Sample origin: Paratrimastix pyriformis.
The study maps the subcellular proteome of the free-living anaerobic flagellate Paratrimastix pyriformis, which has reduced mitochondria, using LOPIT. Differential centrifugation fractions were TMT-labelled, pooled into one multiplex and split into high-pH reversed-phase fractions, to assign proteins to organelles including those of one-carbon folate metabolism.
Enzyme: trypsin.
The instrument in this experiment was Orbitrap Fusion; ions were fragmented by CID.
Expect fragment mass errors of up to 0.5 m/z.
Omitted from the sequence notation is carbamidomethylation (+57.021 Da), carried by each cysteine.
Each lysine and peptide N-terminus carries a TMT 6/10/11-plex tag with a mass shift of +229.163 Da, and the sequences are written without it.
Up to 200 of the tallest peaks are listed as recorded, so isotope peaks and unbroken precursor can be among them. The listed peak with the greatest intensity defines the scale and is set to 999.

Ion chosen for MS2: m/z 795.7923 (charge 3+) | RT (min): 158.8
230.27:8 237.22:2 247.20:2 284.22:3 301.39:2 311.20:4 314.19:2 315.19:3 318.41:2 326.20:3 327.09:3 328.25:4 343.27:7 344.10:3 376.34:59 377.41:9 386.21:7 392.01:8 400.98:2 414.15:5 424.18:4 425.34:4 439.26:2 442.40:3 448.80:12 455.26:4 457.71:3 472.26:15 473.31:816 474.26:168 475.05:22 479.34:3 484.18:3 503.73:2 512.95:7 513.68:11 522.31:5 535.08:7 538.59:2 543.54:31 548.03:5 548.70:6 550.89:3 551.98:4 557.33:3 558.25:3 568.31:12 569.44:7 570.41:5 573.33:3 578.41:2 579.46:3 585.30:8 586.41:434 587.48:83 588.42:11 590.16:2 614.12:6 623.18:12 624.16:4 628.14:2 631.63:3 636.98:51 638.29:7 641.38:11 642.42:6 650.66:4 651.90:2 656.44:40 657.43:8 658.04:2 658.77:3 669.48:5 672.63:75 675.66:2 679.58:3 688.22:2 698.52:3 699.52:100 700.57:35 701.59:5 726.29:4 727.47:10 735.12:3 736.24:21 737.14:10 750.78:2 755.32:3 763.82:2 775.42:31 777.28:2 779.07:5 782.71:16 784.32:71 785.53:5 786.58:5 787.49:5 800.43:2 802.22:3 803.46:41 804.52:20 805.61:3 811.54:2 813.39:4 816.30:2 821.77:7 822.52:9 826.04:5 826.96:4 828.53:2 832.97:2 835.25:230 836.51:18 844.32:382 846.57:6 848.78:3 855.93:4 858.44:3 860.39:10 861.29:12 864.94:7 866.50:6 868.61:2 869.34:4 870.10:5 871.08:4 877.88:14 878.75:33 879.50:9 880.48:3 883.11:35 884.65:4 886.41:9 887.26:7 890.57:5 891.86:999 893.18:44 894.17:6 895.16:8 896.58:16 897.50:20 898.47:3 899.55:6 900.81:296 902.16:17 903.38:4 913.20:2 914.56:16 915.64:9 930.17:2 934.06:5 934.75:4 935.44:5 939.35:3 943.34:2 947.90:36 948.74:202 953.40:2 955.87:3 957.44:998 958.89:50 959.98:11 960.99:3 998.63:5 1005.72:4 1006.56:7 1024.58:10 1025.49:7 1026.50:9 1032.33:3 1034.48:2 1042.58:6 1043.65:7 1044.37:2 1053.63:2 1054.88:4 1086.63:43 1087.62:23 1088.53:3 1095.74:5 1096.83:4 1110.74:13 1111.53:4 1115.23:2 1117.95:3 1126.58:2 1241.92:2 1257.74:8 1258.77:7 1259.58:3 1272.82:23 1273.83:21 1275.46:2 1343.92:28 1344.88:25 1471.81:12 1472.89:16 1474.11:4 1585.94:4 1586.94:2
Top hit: LAEIFGPEWAQNTIIPK, probability 99%
Modifications: only the fixed ones
Molecular formula: C107[13C]8H179N23[15N]2O29
Precursor error: +1.7 ppm
Explained intensity: 79%
Taxon: Paratrimastix pyriformis
Measured neutral mass: 2384.355 Da
Residues whose order the peaks leave open: L1-I4, G6-E8, Q11-T13
Fragment assignments: 891.86 b14-H2O(2+), 957.44 b15(2+) or b7, 473.31 y2, 586.41 y3, 844.32 b13(2+), 900.81 b14(2+), 835.25 b13-H2O(2+), 474.26 y2 13C, 699.52 y4, 587.48 y3 13C, 672.63 b10(2+), 784.32 b12-H2O(2+), 376.34 y1, 636.98 b9(2+), 1086.63 b8, 803.46 b5, 656.44 b4, 700.57 y4 13C, 775.42 a5, 1343.92 b10, 1344.88 b10 13C, 1272.82 b9, 1087.62 b8 13C, 1273.83 b9 13C, 897.50 y6-NH3, 804.52 b5 13C, 377.41 y1 13C, 657.43 b4 13C, 898.47 y6-NH3 13C